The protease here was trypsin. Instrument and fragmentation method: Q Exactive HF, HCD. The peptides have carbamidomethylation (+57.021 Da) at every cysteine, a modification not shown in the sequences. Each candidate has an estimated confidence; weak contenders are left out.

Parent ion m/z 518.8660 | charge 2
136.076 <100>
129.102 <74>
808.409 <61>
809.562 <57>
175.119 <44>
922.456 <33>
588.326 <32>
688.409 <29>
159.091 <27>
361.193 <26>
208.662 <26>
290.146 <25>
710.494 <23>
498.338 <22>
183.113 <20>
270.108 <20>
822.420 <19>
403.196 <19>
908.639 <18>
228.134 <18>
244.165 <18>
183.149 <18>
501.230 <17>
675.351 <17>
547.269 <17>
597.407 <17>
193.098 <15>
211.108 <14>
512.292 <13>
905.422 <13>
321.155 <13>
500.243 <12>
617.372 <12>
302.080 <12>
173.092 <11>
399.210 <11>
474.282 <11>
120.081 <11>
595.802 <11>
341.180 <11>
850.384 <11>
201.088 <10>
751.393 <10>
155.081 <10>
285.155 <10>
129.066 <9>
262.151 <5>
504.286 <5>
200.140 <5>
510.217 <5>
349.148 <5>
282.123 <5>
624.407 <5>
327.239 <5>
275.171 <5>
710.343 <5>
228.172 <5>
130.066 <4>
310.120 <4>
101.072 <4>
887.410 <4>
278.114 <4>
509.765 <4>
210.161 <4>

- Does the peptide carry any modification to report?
  No, none.

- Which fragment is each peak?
  m/z 175.119: y1
m/z 210.161: b2-H2O
m/z 228.172: b2
m/z 327.239: b3
m/z 498.338: y4
m/z 597.407: y5
m/z 710.494: y6
m/z 809.562: y7
m/z 908.639: y8

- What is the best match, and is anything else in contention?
  KVVIVPILR (prob. 99%)
Apparently also in the isolation window: LNGYNLWR, charge 2, m/z 518.27; its peaks: b2 228.134, b3 285.155, y3 474.282, y4 588.326, b6 675.351, y5 751.393, y6 808.409, y7 922.456